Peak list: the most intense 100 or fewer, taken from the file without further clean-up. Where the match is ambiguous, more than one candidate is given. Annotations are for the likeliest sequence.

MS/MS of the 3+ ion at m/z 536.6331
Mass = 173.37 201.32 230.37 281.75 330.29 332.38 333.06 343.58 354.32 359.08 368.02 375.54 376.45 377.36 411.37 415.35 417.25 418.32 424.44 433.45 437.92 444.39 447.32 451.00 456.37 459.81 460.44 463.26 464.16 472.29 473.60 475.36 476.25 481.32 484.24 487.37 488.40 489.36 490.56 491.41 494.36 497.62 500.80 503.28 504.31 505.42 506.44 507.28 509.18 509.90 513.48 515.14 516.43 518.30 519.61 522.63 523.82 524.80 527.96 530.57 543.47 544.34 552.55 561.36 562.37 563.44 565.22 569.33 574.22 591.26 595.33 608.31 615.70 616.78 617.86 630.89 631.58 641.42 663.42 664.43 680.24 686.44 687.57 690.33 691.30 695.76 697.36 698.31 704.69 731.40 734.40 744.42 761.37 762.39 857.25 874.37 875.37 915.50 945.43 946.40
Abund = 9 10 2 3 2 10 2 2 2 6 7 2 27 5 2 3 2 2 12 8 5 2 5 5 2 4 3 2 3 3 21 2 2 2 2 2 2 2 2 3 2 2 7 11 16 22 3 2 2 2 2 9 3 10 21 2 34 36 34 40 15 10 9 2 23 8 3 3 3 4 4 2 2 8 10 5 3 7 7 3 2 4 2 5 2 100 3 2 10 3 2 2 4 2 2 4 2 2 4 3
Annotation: 376.45 (y1 +K(tmt)), 505.42 (y2 +E), 562.37 (y3 +G), 663.42 (y4 +T), 332.38 (y4++), 424.44 (y6++ +LA), 704.69 (y11++), 201.32 (b2 +TV), 591.26 (b5 +ENF), 690.33 (b6 +V), 761.37 (b7 +A), 473.60 (b9++ +LA), 523.82 (b10++ +T), 552.55 (b11++ +G), 616.78 (b12++ +E), 695.76 (y11-H2O++), 515.14 (b10-H2O++), 543.47 (b11-H2O++), 173.37 (a2), 530.57 (p-H2O+++), 377.36 (y1 M+1), 506.44 (y2 M+1), 563.44 (y3 M+1), 664.43 (y4 M+1), 691.30 (b6 M+1), 762.39 (b7 M+1)
Assignment: TVENFVALATGEK(tmt)
Est. probability: 0.99
Modified residues: a TMT 6/10/11-plex tag on K13; Formula: C69[13C]4H119N16[15N]O23; Error: +0.3 ppm; Explained intensity: 54%; Bonds covered: 8 of 12; Protein's organism: Mus musculus; Residues whose order the peaks leave open: T1-V2, E3-F5, L8-A9

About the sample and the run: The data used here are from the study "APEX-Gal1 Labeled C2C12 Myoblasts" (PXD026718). The analysed material came from Mus musculus. Experimental condition: strain: C2C12; material: myoblast cells; treatment: APEX-galectin-1 proximity labeling; extract: streptavidin enrichment of biotinylated proteins. Enzyme: trypsin. Recorded with CID fragmentation (instrument: Orbitrap Fusion). Low-resolution MS/MS; allow 0.5 m/z on fragment masses.